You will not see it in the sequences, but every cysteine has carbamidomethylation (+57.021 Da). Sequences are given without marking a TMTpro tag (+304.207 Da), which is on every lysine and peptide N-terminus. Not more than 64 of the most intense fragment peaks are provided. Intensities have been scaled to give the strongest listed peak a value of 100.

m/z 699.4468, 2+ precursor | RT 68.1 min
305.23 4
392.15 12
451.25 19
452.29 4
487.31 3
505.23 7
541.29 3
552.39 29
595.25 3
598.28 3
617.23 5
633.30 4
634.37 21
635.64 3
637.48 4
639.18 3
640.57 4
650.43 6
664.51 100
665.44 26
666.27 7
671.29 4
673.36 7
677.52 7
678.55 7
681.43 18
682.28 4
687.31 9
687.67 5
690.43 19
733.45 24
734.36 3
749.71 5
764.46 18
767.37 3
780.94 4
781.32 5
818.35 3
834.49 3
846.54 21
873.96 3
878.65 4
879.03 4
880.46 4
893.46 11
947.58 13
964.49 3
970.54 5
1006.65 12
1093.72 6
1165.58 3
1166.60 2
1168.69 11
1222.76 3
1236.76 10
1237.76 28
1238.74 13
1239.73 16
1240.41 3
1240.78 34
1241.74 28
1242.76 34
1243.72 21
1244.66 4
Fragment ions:
| m/z | ion |
|---|---|
| 392.15 | b1 |
| 451.25 | y1 |
| 452.29 | y1 iso1 |
| 487.31 | b2-H2O |
| 505.23 | b2 |
| 552.39 | y2 |
| 634.37 | b3 |
| 665.44 | y3 |
| 666.27 | y3 iso1 |
| 690.43 | precursor-H2O 2+ |
| 733.45 | b4 |
| 734.36 | b4 iso1 |
| 764.46 | y4 |
| 846.54 | b5 |
| 893.46 | y5 |
| 947.58 | b6 |
| 1006.65 | y6 |
Peptide call: SLEVITK
Estimated probability: 0.99
Precursor error: +0.3 ppm
Share of listed intensity explained: 35%
Source protein: Lipoyl synthase (lipA, A0A291Q653)
Observed mass: 1396.879 Da
Order not shown by the fragments: none

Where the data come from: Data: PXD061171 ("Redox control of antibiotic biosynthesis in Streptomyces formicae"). The origin of the sample is Streptomyces formicae. The sample: material: whole-cell biomass; medium: SFM agar; time: 5 days growth. Peptides were produced with trypsin as the protease. These are CID spectra acquired on Orbitrap Eclipse. Fragment masses are of low resolution, good to about 0.5 m/z.